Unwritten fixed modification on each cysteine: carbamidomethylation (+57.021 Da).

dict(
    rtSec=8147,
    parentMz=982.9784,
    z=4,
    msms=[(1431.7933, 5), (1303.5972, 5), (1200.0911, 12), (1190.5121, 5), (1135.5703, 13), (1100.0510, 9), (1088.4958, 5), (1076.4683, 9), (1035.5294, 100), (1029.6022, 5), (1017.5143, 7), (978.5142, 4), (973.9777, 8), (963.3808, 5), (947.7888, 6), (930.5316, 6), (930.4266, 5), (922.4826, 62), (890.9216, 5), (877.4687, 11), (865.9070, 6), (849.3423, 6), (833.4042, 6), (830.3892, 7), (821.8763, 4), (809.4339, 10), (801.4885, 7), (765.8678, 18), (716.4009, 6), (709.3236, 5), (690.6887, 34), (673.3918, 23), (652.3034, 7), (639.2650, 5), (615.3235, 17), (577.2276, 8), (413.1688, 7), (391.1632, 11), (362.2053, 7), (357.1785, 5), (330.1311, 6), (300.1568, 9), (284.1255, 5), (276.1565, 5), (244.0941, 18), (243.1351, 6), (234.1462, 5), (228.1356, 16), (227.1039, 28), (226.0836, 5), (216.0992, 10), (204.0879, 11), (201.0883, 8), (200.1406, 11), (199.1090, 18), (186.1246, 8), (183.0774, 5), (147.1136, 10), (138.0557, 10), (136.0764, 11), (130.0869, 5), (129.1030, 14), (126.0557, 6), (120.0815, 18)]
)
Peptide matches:
#1 NEFGESNANLNLNIEAEPEPEGEGPTFVEKPTIQSK (50%)
#2 NEFGESNANINLNIEAEPEPEGEGPTFVEKPTIQSK (50%)
Peak identities under the best match: 1035.5294 = y19++, 922.4826 = y17++, 690.6887 = y19+++, 227.1039 = EP internal, 673.3918 = y6, 244.0941 = b2, 199.1090 = PT internal, 120.0815 = F immonium, 615.3235 = y17+++, 228.1356 = NL internal, 129.1030 = y1-H2O, 1135.5703 = y21++, 1200.0911 = y22++, 391.1632 = b3, 200.1406 = NL-CO internal, 809.4339 = y15++, 216.0992 = a2, 147.1136 = y1, 1100.0510 = y20++, 1076.4683 = b10, 201.0883 = EA internal, 577.2276 = b5, 801.4885 = y7, 413.1688 = EPEG internal, 362.2053 = y3, 849.3423 = b8, 243.1351 = IE internal, 716.4009 = y13++, 330.1311 = EAE internal, 930.5316 = y8, 226.0836 = b2-H2O, 1190.5121 = b11, 234.1462 = y2, 183.0774 = EA-H2O internal, 1303.5972 = b12, 963.3808 = b9, 130.0869 = y1-NH3, 357.1785 = NIE internal, 284.1255 = PEG internal, 1029.6022 = y9, 639.2650 = PEPEGE internal, 1431.7933 = y13

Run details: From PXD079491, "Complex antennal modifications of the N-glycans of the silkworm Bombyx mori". The sample was taken from Bombyx mori. Silkworm proteins, HILIC-enriched and trypsin-digested in solution (or gel bands in-gel digested), run on an Ultimate 3000 nano-HPLC with PepMap precolumn and a Q Exactive HF by LC-MS/MS. Experimental condition: extract: HILIC glycopeptide enrichment, trypsin in-solution digest. Enzyme used for proteolysis: trypsin. Fragmentation was carried out by HCD, with Q Exactive HF as the instrument.